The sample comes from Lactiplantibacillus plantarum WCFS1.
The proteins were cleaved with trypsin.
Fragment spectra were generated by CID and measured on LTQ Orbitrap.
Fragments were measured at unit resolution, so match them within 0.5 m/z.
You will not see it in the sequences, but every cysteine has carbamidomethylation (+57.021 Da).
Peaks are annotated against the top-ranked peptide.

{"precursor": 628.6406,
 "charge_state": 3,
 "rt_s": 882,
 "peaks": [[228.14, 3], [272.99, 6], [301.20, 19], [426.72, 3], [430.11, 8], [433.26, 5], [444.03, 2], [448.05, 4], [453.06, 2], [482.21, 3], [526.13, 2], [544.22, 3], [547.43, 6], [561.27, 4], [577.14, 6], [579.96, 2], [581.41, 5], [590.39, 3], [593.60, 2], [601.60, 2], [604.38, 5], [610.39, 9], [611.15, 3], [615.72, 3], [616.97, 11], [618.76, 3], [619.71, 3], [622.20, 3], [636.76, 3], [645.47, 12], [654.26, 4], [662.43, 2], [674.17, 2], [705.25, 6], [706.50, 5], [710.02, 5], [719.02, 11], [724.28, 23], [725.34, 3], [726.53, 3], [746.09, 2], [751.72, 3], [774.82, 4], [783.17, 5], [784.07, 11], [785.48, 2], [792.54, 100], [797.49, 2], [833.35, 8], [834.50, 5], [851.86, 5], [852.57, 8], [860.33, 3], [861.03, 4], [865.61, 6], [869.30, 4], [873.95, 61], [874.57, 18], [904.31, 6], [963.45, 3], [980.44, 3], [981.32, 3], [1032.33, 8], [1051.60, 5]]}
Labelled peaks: 433.26 is y4; 561.27 is y5 +Q; 724.28 is y6 +Y; 426.72 is y7(2+) +K; 980.44 is y8 +Q; 1051.60 is y9 +A; 590.39 is y10(2+) +Q; 719.02 is y12(2+) +EQ; 792.54 is y13(2+) +F; 873.95 is y14(2+) +Y; 301.20 is b2 +HY; 448.05 is b3 +F; 577.14 is b4 +E; 705.25 is b5 +Q; 833.35 is b6 +Q; 904.31 is b7 +A; 1032.33 is b8 +Q; 662.43 is b10(2+) +KY; 645.47 is y11-18(2+); 430.11 is b3-18; 725.34 is y6+i; 834.50 is b6+i
Proposed peptides: {"HYFEQQAQKYQTNAK": "near certain"}
Mods: none; Monoisotopic mass: 1882.8962 Da; Precursor mass error: +2.0 ppm; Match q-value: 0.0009; Protein's organism: Lactiplantibacillus plantarum